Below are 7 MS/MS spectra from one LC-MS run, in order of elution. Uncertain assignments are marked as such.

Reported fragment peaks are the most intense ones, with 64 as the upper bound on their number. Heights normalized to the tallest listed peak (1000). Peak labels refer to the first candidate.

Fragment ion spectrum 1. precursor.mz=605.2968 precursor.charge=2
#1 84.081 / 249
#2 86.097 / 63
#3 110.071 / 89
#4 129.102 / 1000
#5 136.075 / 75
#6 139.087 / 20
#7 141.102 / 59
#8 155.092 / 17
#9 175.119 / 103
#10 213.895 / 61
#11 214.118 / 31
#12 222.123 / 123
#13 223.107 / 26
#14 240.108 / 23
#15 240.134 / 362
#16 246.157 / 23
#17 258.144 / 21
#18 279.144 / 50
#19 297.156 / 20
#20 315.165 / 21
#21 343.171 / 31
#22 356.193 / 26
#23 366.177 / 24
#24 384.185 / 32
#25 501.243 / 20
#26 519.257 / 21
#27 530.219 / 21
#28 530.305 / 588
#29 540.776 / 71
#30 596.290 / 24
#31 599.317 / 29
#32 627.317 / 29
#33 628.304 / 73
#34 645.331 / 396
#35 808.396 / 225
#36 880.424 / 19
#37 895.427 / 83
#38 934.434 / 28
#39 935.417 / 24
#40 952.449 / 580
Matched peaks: 175.119 -> y1 +R, 246.157 -> y2 +A, 530.305 -> y5 +GLN, 645.331 -> y6 +N[Deamidated], 808.396 -> y7 +Y, 895.427 -> y8 +S, 952.449 -> y9 +G, 540.776 -> y10^2+ +K, 258.144 -> b2 +EK, 315.165 -> b3 +G, 343.171 -> y3-NH3, 628.304 -> y6-NH3, 934.434 -> y9-H2O, 935.417 -> y9-NH3, 240.134 -> b2-H2O, 297.156 -> b3-H2O, 384.185 -> b4-H2O, 596.290 -> p-H2O^2+, 356.193 -> int GLNA, 84.081 -> imm(K-NH3), 86.097 -> imm(L/I), 136.075 -> imm(Y)
Assignment: EKGSYN[Deamidated]GLNAR
Certainty: 99%
Modified residues: deamidation on N6 | Chemical formula: C50H80N16O19 | Explained intensity: 65% | Measured neutral mass: 1208.579 Da

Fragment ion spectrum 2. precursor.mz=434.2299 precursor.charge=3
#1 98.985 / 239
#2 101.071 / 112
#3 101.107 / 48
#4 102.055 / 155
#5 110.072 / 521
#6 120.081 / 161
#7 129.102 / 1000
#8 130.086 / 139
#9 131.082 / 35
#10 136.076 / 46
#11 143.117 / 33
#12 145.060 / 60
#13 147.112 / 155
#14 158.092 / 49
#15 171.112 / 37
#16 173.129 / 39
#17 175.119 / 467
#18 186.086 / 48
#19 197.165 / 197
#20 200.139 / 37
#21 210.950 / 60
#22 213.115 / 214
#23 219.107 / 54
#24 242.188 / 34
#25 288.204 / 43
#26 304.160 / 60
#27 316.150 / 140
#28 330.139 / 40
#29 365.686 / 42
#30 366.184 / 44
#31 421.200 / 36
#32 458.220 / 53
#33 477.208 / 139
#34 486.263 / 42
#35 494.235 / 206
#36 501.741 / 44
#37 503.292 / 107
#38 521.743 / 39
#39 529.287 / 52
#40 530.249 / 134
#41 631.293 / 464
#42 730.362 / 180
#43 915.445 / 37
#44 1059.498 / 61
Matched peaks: 175.119 -> y1 +R, 304.160 -> y2 +E, 494.235 -> y3 +W[Trp->Kynurenin], 631.293 -> y4 +H, 316.150 -> y4^2+, 730.362 -> y5 +V, 365.686 -> y5^2+, 915.445 -> y7 +GQ, 458.220 -> y7^2+, 501.741 -> y8^2+ +S, 1059.498 -> y9 +G, 530.249 -> y9^2+, 242.188 -> b2 +KI, 158.092 -> y1-NH3, 477.208 -> y3-NH3, 421.200 -> y6-NH3^2+, 521.743 -> y9-NH3^2+, 101.107 -> a1, 143.117 -> int IG-CO, 145.060 -> int GS, 171.112 -> int IG, 186.086 -> int GQ, 330.139 -> int GSGQ, 101.071 -> imm(Q), 102.055 -> imm(E), 110.072 -> imm(H)
Assignment: KIGSGQVHW[Trp->Kynurenin]ER
Certainty: 90%
Modified residues: oxidation to kynurenine on W9 | Chemical formula: C56H89N19O17 | Explained intensity: 55% | Measured neutral mass: 1299.668 Da

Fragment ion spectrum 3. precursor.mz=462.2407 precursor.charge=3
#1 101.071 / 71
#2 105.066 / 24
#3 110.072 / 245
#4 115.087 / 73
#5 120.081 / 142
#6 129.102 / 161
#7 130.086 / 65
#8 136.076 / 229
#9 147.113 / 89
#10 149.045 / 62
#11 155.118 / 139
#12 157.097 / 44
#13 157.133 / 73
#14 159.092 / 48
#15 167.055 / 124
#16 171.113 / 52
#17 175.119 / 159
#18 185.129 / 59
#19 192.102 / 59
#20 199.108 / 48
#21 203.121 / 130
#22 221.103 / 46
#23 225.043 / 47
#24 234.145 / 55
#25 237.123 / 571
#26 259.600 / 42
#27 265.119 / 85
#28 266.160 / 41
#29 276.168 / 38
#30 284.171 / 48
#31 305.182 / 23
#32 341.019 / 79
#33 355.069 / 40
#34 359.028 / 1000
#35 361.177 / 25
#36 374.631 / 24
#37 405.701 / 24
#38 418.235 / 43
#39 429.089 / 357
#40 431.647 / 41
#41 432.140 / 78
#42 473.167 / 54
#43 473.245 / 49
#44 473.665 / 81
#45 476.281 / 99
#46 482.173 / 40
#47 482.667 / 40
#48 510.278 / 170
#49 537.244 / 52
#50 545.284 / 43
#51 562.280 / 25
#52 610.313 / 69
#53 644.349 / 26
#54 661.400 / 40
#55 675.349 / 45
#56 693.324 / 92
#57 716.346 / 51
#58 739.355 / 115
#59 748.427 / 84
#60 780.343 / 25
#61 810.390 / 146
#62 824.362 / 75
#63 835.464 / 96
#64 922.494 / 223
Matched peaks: 175.119 -> y1 +R, 276.168 -> y2 +T, 476.281 -> y4 +SL, 661.400 -> y5 +K[Carbamidomethyl], 748.427 -> y6 +S, 835.464 -> y7 +S, 418.235 -> y7^2+, 922.494 -> y8 +S, 510.278 -> y9^2+ +P, 265.119 -> b2 +TY, 237.123 -> a2, 136.076 -> imm(Y)
Assignment: TYTPSSSK[Carbamidomethyl]SLTR
Certainty: 90%
Modified residues: carbamidomethylation on K8 | Chemical formula: C58H97N17O22 | Explained intensity: 28% | Source protein: Alpha-2-macroglobulin (DPMN_107739, A0A9D4K7I7) | Measured neutral mass: 1383.700 Da

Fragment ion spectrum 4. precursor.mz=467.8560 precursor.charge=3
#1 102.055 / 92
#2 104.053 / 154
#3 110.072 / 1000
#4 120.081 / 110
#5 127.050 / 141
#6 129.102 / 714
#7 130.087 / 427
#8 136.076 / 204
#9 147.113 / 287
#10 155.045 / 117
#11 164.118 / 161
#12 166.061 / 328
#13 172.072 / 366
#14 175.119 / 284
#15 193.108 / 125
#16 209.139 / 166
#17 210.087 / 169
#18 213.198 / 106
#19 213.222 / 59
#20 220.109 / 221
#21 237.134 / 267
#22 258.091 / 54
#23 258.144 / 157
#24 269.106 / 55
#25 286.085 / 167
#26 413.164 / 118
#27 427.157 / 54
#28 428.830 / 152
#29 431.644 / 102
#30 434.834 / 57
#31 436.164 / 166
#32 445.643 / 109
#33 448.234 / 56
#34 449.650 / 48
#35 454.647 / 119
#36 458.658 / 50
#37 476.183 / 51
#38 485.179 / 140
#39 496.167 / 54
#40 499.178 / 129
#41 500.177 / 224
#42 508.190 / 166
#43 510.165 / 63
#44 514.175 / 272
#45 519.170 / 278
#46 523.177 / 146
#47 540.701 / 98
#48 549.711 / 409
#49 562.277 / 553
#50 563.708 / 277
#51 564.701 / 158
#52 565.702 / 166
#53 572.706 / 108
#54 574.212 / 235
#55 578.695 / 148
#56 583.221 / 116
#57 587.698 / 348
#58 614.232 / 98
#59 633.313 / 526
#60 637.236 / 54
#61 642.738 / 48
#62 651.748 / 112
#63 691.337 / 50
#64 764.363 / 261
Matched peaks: 147.113 -> y1 +K, 436.164 -> y7^2+, 583.221 -> y9^2+ +MY, 651.748 -> y10^2+ +H, 434.834 -> y10^3+, 237.134 -> b2 +VH, 563.708 -> b9^2+, 129.102 -> y1-H2O, 130.087 -> y1-NH3, 258.144 -> y2-H2O, 427.157 -> y7-H2O^2+, 574.212 -> y9-H2O^2+, 642.738 -> y10-H2O^2+, 209.139 -> a2, 102.055 -> imm(E), 104.053 -> imm(M), 110.072 -> imm(H), 120.081 -> imm(F), 136.076 -> imm(Y)
Assignment: VHMYFHSGEEK, carrying a calcium ion in place of two protons (+37.947 Da) at an undetermined site
Certainty: 90%
Source protein: Superoxide dismutase copper/zinc binding domain-containing protein (DPMN_117744, A0A9D4JL19) | Measured neutral mass: 1400.546 Da

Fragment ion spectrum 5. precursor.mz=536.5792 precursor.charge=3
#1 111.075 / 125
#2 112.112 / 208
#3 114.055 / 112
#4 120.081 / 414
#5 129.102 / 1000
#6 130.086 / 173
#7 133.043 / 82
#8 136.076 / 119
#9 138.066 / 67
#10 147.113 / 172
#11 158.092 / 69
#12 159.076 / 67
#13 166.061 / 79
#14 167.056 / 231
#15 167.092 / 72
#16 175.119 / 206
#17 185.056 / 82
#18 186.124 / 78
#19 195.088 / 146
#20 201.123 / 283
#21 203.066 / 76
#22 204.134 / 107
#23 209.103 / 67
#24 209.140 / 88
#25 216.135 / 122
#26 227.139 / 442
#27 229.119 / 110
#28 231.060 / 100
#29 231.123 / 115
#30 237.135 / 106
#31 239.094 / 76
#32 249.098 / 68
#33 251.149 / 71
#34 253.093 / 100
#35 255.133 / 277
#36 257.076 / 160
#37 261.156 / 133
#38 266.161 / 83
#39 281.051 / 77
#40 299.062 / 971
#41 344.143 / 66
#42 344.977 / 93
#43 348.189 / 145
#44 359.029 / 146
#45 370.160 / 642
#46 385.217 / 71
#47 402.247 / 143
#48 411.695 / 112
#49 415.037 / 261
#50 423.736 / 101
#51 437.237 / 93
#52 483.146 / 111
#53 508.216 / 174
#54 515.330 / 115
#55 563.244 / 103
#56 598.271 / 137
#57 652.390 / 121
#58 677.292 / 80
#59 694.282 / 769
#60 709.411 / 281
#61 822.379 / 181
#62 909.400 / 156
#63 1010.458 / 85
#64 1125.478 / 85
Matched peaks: 147.113 -> y1 +K, 204.134 -> y2 +G, 261.156 -> y3 +G, 348.189 -> y4 +S, 508.216 -> y5 +C[Carbamidomethyl], 694.282 -> y7 +GE, 822.379 -> y8 +K, 411.695 -> y8^2+, 909.400 -> y9 +S, 1010.458 -> y10 +T, 1125.478 -> y11 +D, 563.244 -> y11^2+, 677.292 -> y13^2+ +DL, 255.133 -> b2 +[Delta:H(2)C(2)]-LD, 370.160 -> b3 +D, 598.271 -> b5 +LD, 129.102 -> y1-H2O, 130.086 -> y1-NH3, 186.124 -> y2-H2O, 112.112 -> a1, 227.139 -> a2, 344.143 -> int DDL, 133.043 -> imm(C(cam))
Assignment: [Delta:H(2)C(2)]-LDDLDTSKGEC[Carbamidomethyl]SGGK
Certainty: 85%
Not ruled out: another sequence or form (prob. 15%)
Modified residues: an acetaldehyde adduct on the N-terminus and carbamidomethylation on C11 | Explained intensity: 47% | Source protein: Superoxide dismutase copper/zinc binding domain-containing protein (DPMN_117744, A0A9D4JL19) | Measured neutral mass: 1606.716 Da

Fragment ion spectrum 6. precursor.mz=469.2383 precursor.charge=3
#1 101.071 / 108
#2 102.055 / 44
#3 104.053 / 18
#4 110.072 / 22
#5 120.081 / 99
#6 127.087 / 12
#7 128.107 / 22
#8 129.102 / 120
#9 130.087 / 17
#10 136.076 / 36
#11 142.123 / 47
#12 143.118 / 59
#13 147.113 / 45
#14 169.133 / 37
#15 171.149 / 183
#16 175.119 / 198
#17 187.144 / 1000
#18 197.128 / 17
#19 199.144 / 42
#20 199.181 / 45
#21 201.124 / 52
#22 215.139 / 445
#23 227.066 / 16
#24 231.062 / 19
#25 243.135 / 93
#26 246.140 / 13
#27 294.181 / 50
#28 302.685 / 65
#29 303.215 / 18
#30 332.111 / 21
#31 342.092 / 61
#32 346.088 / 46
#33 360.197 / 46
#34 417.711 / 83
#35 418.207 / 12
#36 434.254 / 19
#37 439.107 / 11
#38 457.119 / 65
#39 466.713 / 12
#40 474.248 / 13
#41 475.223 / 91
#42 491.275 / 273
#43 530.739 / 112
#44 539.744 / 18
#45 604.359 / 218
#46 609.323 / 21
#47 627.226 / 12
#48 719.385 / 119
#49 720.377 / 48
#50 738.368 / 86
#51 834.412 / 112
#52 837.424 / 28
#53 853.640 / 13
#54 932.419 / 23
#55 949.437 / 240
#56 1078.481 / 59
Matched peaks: 175.119 -> y1 +R, 303.215 -> y2 +K, 434.254 -> y3 +M, 491.275 -> y4 +G, 246.140 -> y4^2+, 604.359 -> y5 +L, 302.685 -> y5^2+, 719.385 -> y6 +D, 360.197 -> y6^2+, 834.412 -> y7 +D, 417.711 -> y7^2+, 949.437 -> y8 +N[Deamidated], 475.223 -> y8^2+, 1078.481 -> y9 +E, 539.744 -> y9^2+, 215.139 -> b2 +TL, 474.248 -> y4-NH3, 932.419 -> y8-NH3, 466.713 -> y8-NH3^2+, 530.739 -> y9-H2O^2+, 197.128 -> b2-H2O, 187.144 -> a2, 231.062 -> int N[Deamidated]D, 243.135 -> int LE, 346.088 -> int N[Deamidated]DD, 102.055 -> imm(E), 104.053 -> imm(M)
Assignment: TLLEN[Deamidated]DDLGMKR
Certainty: 40%
Not ruled out: another sequence or form (prob. 60%)
Measured neutral mass: 1404.693 Da

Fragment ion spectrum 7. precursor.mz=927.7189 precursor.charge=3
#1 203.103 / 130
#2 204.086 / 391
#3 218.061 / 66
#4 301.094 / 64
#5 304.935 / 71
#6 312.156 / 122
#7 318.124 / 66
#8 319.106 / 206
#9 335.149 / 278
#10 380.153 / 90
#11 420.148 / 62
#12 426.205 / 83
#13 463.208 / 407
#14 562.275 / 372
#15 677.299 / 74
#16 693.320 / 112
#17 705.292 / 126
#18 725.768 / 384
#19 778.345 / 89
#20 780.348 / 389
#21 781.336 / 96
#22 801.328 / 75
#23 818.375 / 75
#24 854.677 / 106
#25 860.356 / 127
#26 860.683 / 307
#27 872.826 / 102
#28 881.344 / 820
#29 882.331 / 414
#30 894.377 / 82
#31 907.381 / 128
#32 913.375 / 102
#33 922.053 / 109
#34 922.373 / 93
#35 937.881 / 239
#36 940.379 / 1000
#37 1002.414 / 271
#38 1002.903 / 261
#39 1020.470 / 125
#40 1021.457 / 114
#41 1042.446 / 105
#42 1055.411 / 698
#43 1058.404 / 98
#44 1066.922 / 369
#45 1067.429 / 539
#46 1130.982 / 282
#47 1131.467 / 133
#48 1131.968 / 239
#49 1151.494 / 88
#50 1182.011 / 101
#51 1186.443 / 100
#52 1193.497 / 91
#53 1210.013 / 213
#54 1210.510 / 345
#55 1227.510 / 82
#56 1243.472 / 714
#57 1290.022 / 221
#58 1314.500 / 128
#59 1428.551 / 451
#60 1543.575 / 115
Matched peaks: 335.149 -> y2 +C[Carbamidomethyl]R, 463.208 -> y3 +Q, 562.275 -> y4 +V, 693.320 -> y5 +M, 780.348 -> y6 +S, 940.379 -> y7 +C[Carbamidomethyl], 1055.411 -> y8 +D, 1186.443 -> y9 +M, 1243.472 -> y10 +G, 1314.500 -> y11 +A, 1428.551 -> y12 +N, 881.344 -> y15^2+ +PVD[Cation:Na], 937.881 -> y16^2+ +I, 1002.414 -> y17^2+ +E, 1066.922 -> y18^2+ +E, 1130.982 -> y19^2+ +K, 1210.013 -> y21^2+ +GT, 1290.022 -> y22^2+ +C[Carbamidomethyl], 860.356 -> y22^3+, 203.103 -> b2 +TT, 420.148 -> b4 +C[Carbamidomethyl]G, 778.345 -> b7 +TKE, 907.381 -> b8 +E, 1020.470 -> b9 +I, 677.299 -> b12^2+ +PVD[Cation:Na], 318.124 -> y2-NH3, 922.373 -> y7-H2O, 872.826 -> y15-NH3^2+, 1058.404 -> y18-NH3^2+, 922.053 -> p-NH3^3+, 218.061 -> int C[Carbamidomethyl]G, 301.094 -> int TC[Carbamidomethyl]G-H2O, 319.106 -> int TC[Carbamidomethyl]G, 860.683 -> y22^3+ isotope, 1067.429 -> y18^2+ isotope, 1210.510 -> y21^2+ isotope
Assignment: TTC[Carbamidomethyl]GTKEEIPVDNAGMDC[Carbamidomethyl]SMVQC[Carbamidomethyl]R, carrying a sodium ion in place of a proton (+21.982 Da) at an undetermined site
Certainty: 90%
Source protein: Alpha-2-macroglobulin (DPMN_107739, A0A9D4K7I7) | Measured neutral mass: 2780.135 Da

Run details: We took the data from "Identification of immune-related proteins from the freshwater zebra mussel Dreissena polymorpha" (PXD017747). The analysed material came from Dreissena polymorpha. The study looks for immune proteins of the zebra mussel Dreissena polymorpha by exposing pooled hemolymph ex vivo for 4 h to the protozoan Cryptosporidium parvum or to RNA poly I:C (a virus mimic), against unexposed controls. Hemocytes and plasma were analysed separately by label-free shotgun proteomics, with five replicates per condition and compartment. The proteins were cleaved with trypsin. Instrument used: Q Exactive HF.